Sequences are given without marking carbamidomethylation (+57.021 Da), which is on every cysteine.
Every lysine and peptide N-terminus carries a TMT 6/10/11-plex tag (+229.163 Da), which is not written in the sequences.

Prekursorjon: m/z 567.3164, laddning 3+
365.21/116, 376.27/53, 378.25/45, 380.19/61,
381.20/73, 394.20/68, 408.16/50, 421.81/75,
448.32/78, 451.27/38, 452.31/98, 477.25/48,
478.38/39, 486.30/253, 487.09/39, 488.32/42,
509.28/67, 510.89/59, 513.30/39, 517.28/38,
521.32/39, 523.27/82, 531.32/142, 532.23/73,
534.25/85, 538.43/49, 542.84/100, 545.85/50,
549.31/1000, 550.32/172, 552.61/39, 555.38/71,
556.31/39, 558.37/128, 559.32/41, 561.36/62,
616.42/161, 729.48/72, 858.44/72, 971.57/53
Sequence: AQHYLELGAEIAR
Confidence: near certain, 99%
Next best: n/a
Chemical formula: C73[13C]4H123N20[15N]O22
Calculated monoisotopic mass: 1698.9256 Da
Cleavages seen: 3 of 12
Precursor neutral mass: 1698.927 Da
Labelled peaks: 488.32 [y4+]; 616.42 [y6+]; 858.44 [y8+]; 542.84 [b7++]; 549.31 [b3-NH3+]; 538.43 [a3+]; 365.21 [y7++ or b4++]; 486.30 [y9++ or b6++]; 534.25 [b7-H2O++ or b7-NH3++]; 550.32 [b3-NH3+ iso1]

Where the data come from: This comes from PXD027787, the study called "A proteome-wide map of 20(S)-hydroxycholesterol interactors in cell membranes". Material from Mus musculus was analysed. Sample conditions: strain: NIH3T3; material: cell lysate; extract: biotinylated 20(S)-hydroxycholesterol probe pulldown; method: TMT6plex labelling, real-time search. Digestion: trypsin. The peptide ions were fragmented by CID. Fragments were measured at unit resolution, so match them within 0.5 m/z.